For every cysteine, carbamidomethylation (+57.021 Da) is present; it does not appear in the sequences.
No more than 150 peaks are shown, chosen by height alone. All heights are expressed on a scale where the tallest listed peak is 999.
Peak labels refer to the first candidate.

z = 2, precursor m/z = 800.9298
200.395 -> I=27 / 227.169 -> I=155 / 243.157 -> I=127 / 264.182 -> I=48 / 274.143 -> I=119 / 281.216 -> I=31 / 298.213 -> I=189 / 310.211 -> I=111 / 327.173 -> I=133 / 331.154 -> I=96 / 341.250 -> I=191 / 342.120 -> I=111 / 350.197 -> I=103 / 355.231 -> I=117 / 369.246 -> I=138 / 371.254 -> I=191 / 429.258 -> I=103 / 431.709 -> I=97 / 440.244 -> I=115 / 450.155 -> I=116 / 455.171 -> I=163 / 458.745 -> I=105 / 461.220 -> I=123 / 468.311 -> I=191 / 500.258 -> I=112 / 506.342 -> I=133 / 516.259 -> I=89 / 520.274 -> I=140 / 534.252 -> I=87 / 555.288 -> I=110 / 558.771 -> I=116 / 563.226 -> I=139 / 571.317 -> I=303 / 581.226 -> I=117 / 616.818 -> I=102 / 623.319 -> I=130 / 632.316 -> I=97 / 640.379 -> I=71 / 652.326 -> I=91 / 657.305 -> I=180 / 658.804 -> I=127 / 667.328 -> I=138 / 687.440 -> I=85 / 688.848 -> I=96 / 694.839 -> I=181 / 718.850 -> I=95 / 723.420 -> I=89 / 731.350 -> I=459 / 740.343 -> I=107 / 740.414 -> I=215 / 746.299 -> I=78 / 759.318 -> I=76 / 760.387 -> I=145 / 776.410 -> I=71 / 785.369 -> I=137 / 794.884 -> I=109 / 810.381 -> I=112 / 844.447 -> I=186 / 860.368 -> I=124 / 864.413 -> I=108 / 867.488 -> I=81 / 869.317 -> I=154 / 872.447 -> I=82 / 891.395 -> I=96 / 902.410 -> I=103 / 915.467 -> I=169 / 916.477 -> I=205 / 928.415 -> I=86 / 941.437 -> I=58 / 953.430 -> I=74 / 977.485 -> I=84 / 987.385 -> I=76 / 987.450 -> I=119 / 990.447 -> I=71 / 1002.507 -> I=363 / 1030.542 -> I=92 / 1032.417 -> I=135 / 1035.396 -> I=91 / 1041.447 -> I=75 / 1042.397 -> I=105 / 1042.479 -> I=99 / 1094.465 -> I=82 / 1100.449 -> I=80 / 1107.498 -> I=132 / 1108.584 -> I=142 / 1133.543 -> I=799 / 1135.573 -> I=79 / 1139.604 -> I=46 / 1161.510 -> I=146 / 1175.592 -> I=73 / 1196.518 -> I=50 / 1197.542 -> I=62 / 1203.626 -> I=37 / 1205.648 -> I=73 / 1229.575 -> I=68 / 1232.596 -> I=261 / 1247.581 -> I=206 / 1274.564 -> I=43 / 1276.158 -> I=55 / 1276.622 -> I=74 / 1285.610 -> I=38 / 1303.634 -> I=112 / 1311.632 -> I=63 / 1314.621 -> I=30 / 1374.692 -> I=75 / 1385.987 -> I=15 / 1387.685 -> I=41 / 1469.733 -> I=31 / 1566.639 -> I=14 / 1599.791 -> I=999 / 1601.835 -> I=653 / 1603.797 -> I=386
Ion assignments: 571.32: y5; 731.35: y6 +C; 844.45: y7 +L; 915.47: y8 +A; 1002.51: y9 +S; 1133.54: y10 +M; 1232.60: y11 +V; 616.82: y11^2+; 1303.63: y12 +A; 652.33: y12^2+; 1374.69: y13 +A; 298.21: b3 +LLA; 369.25: b4 +A; 468.31: b5 +V; 1030.54: b10; 558.77: y10-NH3^2+; 1469.73: y14-H2O; 355.23: internal LAAV
Possible peptides:
  LLAAVMSALCHTSVK - 99%
Modified residues: only the fixed ones | Monoisotopic mass: 1599.8477 Da | Matched intensity: 25% | Bond coverage: 9 of 14 | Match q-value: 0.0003 | From protein: E3 ubiquitin-protein ligase MYCBP2 (Mycbp2, Q7TPH6) | Protein positions: 1584-1598 | Stretches of unproven order: H11-K15

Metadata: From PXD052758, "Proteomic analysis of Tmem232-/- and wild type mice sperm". Origin (species): Mus musculus. Sperm lysed in 8 M urea with protease inhibitors, sonicated, BCA-quantified, trypsin-digested, TMT-labelled; UPLC coupled to timsTOF Pro; MaxQuant search against UniProt mouse. Recorded for this sample: material: sperm from caudal epididymis; time: 8 weeks old; multiplexed genotypes: Tmem232 knockout and wild type. Proteolysis: trypsin. Spectrometer: timsTOF Pro. Note that fragments of known charge are reported as if singly charged.